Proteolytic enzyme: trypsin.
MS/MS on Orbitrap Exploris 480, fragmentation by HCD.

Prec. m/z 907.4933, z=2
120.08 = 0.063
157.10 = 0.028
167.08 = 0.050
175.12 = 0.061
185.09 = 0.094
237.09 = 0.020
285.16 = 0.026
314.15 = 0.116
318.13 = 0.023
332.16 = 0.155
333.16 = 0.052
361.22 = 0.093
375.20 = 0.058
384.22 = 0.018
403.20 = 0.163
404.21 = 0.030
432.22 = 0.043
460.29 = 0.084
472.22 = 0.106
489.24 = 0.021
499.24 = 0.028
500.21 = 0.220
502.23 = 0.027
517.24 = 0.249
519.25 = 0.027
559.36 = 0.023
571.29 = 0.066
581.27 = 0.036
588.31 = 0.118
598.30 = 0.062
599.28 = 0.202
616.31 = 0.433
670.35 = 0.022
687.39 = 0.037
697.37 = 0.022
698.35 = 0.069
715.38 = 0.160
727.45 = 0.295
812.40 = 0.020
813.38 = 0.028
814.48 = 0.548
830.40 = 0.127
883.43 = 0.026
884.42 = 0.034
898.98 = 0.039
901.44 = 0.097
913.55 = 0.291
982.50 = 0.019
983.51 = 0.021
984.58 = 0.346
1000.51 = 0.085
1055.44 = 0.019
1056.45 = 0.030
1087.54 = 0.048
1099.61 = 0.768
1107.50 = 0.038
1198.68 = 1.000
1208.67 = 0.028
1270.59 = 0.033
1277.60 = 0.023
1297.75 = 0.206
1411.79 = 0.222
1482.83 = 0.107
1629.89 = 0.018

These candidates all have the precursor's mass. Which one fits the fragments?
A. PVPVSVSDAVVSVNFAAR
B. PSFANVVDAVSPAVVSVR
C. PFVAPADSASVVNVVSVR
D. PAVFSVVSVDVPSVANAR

Best fit: B
Ion types: b and y; matched: 1 for A, 24 for B, 5 for C and 1 for D.

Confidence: 99%
Assigned peaks:
1198.68  y12
1099.61  y11
814.48  y8
616.31  b6
984.58  y10
727.45  y7
913.55  y9
517.24  b5
1411.79  y14
500.21  b5-NH3
1297.75  y13
599.28  b6-NH3
403.20  b4
715.38  b7
332.16  b3
830.40  b8
588.31  a6
314.15  b3-H2O
1482.83  y15
901.44  b9
185.09  b2
361.22  y3
1000.51  b10
460.29  y4
698.35  b7-NH3
120.08  F immonium
598.30  b6-H2O
175.12  y1
375.20  a4
333.16  internal FAN
167.08  b2-H2O
1087.54  b11
432.22  internal FANV
898.98  p-NH3^2
687.39  a7
884.42  b9-NH3
157.10  a2
813.38  b8-NH3
285.16  internal ANV
883.43  b9-H2O
559.36  y5
697.37  b7-H2O
983.51  b10-H2O isotope
489.24  a5
812.40  b8-H2O
982.50  b10-H2O
384.22  internal ANVV
1629.89  y16